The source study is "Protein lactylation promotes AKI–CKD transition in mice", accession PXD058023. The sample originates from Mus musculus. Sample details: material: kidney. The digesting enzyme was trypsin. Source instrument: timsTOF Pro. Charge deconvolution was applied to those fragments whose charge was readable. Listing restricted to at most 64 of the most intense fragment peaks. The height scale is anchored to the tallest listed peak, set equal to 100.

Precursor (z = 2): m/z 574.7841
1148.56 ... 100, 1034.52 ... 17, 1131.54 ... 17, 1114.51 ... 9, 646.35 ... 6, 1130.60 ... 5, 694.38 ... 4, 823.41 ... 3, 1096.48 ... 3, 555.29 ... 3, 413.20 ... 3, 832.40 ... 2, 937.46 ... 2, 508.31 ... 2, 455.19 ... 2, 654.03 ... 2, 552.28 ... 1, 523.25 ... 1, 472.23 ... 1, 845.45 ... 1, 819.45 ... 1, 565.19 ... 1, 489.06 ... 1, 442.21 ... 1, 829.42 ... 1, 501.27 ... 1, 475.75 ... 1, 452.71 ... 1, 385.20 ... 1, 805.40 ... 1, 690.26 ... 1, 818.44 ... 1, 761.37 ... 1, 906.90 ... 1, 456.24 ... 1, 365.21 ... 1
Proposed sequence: NPNEGEK[+86.0368]FK 75%; else NPNEGEKFK[+86.0368] 10%
The peaks do not settle the modification site.
Source protein: DnaJ homolog subfamily A member 1 (Dnaja1, P63037); Location: 38-46
Identified fragments (top candidate): 455.19 = b4, 508.31 = y3, 694.38 = y5, 805.40 = y6-H2O, 823.41 = y6, 937.46 = y7, 1034.52 = y8, 1148.56 = parent